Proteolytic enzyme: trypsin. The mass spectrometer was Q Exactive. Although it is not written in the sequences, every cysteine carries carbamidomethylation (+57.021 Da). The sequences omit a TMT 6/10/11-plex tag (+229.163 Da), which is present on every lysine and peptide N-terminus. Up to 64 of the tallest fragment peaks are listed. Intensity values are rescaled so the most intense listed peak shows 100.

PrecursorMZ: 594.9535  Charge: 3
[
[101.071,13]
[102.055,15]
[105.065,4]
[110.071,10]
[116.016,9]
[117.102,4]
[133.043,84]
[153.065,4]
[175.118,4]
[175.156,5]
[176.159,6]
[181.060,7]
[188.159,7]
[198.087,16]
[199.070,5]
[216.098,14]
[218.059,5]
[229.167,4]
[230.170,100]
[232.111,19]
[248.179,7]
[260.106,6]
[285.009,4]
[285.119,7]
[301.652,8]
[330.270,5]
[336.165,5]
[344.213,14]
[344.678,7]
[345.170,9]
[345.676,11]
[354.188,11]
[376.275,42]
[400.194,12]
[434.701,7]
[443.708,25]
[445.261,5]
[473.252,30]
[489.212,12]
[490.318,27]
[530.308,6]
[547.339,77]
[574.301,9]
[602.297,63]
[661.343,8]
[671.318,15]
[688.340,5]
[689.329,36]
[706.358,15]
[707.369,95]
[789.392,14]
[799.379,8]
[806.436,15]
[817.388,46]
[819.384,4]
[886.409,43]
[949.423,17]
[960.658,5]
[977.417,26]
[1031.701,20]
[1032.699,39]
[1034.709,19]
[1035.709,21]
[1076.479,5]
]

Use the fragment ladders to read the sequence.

Precursor neutral mass is 1781.839 Da (m/z 594.9535, charge state 3+).

y fragments, read from the C-terminus, starting with one water and one proton (19.018):
y1 376.275: +357.257 = K(+229.16)
y2 490.318: +114.043 = N
y3 547.339: +57.021 = G
y4 707.369: +160.030 = C(+57.02)
y5 806.436: +99.067 = V
Last y -> MH+ (whole peptide): 976.41 = an unassigned stretch

The b ladder begins at 1.007 (a proton) and is read from the N-terminus:
b1 344.213: +343.206 = N with the terminal +229.16
b2 473.252: +129.039 = E
b3 602.297: +129.045 = E
b4 689.329: +87.032 = S
b5 817.388: +128.059 = Q
b6 977.417: +160.029 = C(+57.02)
b7 1076.479: +99.062 = V

The spectrum matches NEESQCVCGNK, whose calculated mass is 1781.844 Da.

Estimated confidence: 99%
Fragment annotation:
101.071  imm(Q)
102.055  imm(E)
133.043  imm(C(cam))
198.087  internal-SQ-H2O
216.098  internal-SQ
218.059  internal-CG
230.170  tag ion
232.111  internal-CV-CO
260.106  internal-CV
344.213  b1
345.676  y4-NH3^2
354.188  y4^2
376.275  y1
445.261  a2
473.252  b2
490.318  y2
530.308  y3-NH3
547.339  y3
574.301  a3
602.297  b3
671.318  b4-H2O
689.329  b4
707.369  y4
789.392  a5
799.379  b5-H2O
806.436  y5
817.388  b5
949.423  a6
977.417  b6
1076.479  b7